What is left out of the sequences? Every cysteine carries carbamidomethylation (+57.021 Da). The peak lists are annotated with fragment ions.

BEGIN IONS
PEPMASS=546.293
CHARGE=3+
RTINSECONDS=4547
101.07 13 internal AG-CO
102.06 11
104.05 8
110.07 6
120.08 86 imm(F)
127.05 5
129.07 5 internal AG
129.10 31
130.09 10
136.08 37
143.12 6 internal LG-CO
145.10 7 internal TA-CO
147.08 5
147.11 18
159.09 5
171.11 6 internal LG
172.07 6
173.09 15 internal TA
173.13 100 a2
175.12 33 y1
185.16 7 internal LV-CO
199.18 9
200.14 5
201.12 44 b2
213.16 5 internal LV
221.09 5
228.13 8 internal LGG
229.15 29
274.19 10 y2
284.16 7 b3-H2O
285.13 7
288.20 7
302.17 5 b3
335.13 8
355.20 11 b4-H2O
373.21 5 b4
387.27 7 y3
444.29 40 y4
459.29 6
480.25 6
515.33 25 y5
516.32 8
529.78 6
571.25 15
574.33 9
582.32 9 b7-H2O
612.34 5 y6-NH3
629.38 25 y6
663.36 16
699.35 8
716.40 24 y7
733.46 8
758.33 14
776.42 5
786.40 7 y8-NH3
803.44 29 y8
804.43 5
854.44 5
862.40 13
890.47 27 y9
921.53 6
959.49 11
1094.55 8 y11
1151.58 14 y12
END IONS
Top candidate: TVTALGGFSSSNAGLVR - confident, 99%
Mods: none
Theoretical neutral mass: 1635.8580 Da
Explained intensity: 63%
Cleavages seen: 14 of 16
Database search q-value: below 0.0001
Observed mass: 1635.857 Da
Residues whose order the peaks leave open: T1-V2, G7-F8

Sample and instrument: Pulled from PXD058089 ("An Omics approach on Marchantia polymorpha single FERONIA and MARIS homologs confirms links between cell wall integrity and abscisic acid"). The sample is from Marchantia polymorpha. Experimental condition: run type: fraction series; material: thallus with rhizoids; pooled conditions: Tak-1, Tak-2, Mpfer-1, Mpmri-1; extract: strong cation exchange fractionation; fraction: SCX fraction 8. Protein digestion was performed with trypsin. The fragmentation method was HCD, and the measurements were made on Q Exactive Plus.